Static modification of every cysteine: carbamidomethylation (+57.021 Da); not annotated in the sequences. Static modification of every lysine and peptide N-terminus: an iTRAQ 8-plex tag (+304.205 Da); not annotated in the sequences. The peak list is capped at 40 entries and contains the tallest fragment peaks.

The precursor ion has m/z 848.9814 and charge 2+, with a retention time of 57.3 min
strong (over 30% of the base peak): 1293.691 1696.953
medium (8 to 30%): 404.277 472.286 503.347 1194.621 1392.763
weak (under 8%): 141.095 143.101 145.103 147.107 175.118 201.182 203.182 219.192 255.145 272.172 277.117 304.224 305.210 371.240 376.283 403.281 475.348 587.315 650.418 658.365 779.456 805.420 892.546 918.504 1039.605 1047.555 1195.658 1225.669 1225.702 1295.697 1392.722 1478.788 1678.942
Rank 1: VVFELFADTVPR
Certainty: 0.99
Also possible: none
PTMs: only the fixed ones
Elemental formula: C73[13C]7H125N18[15N]O21
Precursor mass error: -1.2 ppm
Bond coverage: 11 of 11
Precursor neutral mass: 1695.948 Da
Order taken from the database: none
Matched peaks: 175.118 (y1); 255.145 (y2-NH3); 272.172 (y2); 277.117 (int. FE); 371.240 (y3); 376.283 (a1); 404.277 (b1); 472.286 (y4); 475.348 (a2); 503.347 (b2); 587.315 (y5); 650.418 (b3); 658.365 (y6); 779.456 (b4); 805.420 (y7); 892.546 (b5); 918.504 (y8); 1039.605 (b6); 1047.555 (y9); 1194.621 (y10); 1225.669 (b8); 1293.691 (y11); 1696.953 (p)

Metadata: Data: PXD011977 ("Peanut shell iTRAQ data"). Sample species: Arachis hypogaea. The sample: run type: fraction series; material: shell; extract: high-pH reversed-phase peptide fraction; itraq channels: mixed treatment conditions. Protein digestion was performed with trypsin. Instrument: TripleTOF 5600.